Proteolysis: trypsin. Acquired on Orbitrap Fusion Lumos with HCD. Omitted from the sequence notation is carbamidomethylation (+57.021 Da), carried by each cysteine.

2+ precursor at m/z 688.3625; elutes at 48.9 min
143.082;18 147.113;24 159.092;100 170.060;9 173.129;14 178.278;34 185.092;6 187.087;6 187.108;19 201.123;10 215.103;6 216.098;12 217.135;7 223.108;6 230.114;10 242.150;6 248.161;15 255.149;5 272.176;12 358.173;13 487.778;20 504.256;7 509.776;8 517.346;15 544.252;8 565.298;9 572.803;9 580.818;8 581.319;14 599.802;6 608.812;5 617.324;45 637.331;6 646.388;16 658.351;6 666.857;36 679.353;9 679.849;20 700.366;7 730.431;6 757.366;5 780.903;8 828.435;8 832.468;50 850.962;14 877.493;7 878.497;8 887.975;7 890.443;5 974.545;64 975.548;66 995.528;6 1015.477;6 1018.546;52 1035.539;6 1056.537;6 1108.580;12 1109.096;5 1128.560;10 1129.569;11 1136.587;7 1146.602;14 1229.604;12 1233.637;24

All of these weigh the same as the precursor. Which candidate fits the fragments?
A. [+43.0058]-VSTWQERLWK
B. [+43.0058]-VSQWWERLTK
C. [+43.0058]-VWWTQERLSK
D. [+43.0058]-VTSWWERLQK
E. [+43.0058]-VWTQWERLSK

Option B.

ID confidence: 0.85
Explained peaks: 143.082 is b1; 147.113 is y1; 159.092 is imm. W; 216.098 is internal SQ; 230.114 is b2; 248.161 is y2; 358.173 is b3; 509.776 is y7^2; 517.346 is y4; 544.252 is b4; 565.298 is y8-NH3^2; 608.812 is y9-NH3^2; 617.324 is y9^2; 646.388 is y5; 679.353 is precursor-H2O^2; 679.849 is precursor-NH3^2; 832.468 is y6; 1015.477 is b7; 1018.546 is y7; 1128.560 is b8; 1129.569 is y8-NH3; 1146.602 is y8; 1229.604 is b9; 1233.637 is y9